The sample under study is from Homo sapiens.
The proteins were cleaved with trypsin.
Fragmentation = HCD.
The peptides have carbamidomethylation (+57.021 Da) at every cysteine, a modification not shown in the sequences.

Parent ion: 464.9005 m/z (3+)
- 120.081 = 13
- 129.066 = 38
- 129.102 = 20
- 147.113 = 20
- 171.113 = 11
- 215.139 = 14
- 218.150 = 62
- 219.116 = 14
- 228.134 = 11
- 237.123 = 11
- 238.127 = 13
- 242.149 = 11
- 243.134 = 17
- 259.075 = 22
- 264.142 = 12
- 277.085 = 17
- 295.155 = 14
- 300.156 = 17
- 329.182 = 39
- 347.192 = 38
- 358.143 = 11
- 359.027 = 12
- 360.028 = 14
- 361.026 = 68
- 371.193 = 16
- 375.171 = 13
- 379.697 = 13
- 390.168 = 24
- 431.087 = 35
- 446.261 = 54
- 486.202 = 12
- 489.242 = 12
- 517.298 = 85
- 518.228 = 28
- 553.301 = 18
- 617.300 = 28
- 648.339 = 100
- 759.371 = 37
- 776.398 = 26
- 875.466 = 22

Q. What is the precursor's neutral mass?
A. First m/z − 1.00728, then × 3: 1391.680 Da.

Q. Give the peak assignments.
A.
mz,ion
129.066,b2
129.102,y1-H2O
147.113,y1
171.113,int. AV
215.139,int. LE-CO
218.150,y2
228.134,int. VQ
242.149,b3
243.134,int. LE
259.075,int. EM[Oxidation]-H2O
277.085,int. EM[Oxidation]
300.156,int. AVE
329.182,y3-H2O
347.192,y3
371.193,b4
375.171,int. M[Oxidation]VQ
379.697,y7-H2O 2+
390.168,int. LEM[Oxidation]
446.261,y4
489.242,int. LEM[Oxidation]V
517.298,y5
518.228,b5
553.301,b6-CH4SO
617.300,b6
648.339,y6
759.371,y7-NH3
776.398,y7
875.466,y8

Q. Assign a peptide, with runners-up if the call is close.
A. GALEM[Oxidation]VQMAVEAK (very strong, 99%)